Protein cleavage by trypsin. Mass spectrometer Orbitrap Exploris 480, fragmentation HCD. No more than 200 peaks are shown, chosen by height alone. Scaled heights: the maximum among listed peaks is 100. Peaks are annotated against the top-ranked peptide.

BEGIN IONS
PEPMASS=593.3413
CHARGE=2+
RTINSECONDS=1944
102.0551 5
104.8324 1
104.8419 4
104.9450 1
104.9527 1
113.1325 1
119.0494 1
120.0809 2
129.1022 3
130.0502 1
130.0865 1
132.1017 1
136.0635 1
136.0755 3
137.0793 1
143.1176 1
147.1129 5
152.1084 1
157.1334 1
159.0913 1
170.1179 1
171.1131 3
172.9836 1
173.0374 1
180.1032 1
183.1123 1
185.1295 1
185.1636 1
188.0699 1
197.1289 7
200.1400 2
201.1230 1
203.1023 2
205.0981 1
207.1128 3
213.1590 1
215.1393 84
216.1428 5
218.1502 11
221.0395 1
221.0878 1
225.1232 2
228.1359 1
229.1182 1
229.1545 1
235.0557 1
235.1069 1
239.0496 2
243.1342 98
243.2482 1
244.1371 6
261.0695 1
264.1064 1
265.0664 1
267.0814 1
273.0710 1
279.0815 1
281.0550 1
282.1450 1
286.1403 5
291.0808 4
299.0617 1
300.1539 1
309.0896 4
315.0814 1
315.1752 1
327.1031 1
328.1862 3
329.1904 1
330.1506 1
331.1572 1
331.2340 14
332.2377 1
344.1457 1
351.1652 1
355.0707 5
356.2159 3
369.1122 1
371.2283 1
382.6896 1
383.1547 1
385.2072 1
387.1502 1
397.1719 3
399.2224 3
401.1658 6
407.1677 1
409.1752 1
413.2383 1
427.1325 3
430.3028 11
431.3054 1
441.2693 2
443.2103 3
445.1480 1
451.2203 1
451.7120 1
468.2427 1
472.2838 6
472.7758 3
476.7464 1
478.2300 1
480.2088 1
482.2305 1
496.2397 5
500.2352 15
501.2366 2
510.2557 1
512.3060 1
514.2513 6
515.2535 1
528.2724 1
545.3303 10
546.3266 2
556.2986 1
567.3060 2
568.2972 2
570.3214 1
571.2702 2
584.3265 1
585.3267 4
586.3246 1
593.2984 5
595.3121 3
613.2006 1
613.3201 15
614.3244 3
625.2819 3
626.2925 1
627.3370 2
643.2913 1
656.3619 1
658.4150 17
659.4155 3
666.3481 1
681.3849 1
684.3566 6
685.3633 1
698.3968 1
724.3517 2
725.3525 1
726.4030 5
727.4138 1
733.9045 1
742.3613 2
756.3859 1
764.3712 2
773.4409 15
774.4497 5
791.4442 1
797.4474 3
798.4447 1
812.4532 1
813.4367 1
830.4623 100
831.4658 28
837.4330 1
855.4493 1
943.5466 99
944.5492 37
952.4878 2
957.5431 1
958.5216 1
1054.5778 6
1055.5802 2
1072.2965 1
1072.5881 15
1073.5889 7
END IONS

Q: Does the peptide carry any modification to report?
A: None to report.

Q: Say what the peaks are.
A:
102.06: immonium E
129.10: y1-H2O
130.09: y1-NH3
143.12: int IG-CO
147.11: y1
157.13: int IA-CO
171.11: int IG
185.13: int IA
185.16: int VI-CO
200.14: y2-H2O
201.12: y2-NH3
213.16: int VI
215.14: a2
216.14: a2 iso1
218.15: y2
225.12: b2-H2O
229.12: int DL
243.13: b2
244.14: b2 iso1
282.15: int EIG-H2O
286.14: int IGD
300.15: int EIG
328.19: int LDV
329.19: int LDV iso1
331.23: y3
332.24: y3 iso1
344.15: int DLD
356.22: b3
399.22: int IGDL
401.17: int GDLD
413.24: b4
430.30: y4
431.31: y4 iso1
441.27: int LDVI
510.26: b5-H2O
528.27: b5
545.33: y5
658.42: y6
659.42: y6 iso1
773.44: y7
774.45: y7 iso1
812.45: y8-H2O
813.44: y8-NH3
830.46: y8
831.47: y8 iso1
837.43: b8-H2O
855.45: b8
943.55: y9
944.55: y9 iso1
1054.58: y10-H2O
1055.58: y10-H2O iso1
1072.59: y10
1073.59: y10 iso1

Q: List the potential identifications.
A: LEIGDLDVIAK
Probability correct: 99%

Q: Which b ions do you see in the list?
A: b2, b3, b4, b5 and b8.

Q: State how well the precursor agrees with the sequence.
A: The m/z should be 593.3399 in theory, so the error is +2.4 ppm.